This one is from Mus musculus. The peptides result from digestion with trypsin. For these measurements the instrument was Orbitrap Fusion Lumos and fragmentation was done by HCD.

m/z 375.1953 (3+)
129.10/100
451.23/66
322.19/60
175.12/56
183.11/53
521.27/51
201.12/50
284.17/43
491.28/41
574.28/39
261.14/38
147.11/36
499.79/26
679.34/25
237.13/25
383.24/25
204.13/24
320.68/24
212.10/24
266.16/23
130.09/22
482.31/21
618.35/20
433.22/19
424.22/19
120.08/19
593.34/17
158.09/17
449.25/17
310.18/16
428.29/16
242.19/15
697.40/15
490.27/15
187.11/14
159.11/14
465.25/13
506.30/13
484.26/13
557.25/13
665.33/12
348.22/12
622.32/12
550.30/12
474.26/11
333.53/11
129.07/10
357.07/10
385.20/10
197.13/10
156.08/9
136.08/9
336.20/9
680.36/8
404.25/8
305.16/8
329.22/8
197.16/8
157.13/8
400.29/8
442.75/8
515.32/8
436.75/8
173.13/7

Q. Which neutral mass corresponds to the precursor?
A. Computed: 1122.564 Da. Method: (m/z − 1.00728) × 3.

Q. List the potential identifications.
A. {"KTTQDVEFR": 0.99}

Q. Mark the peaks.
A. 451.23 (y3), 322.19 (y2), 175.12 (y1), 574.28 (b5), 433.22 (y3-H2O), 120.08 (F immonium), 158.09 (y1-NH3), 557.25 (b5-NH3), 665.33 (y5), 550.30 (y4), 305.16 (y2-NH3)

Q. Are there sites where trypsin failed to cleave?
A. 1 skipped, after K1.

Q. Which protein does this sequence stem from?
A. Cytochrome P450 2C70 (Cyp2c70, Q91W64), residues 368 to 376.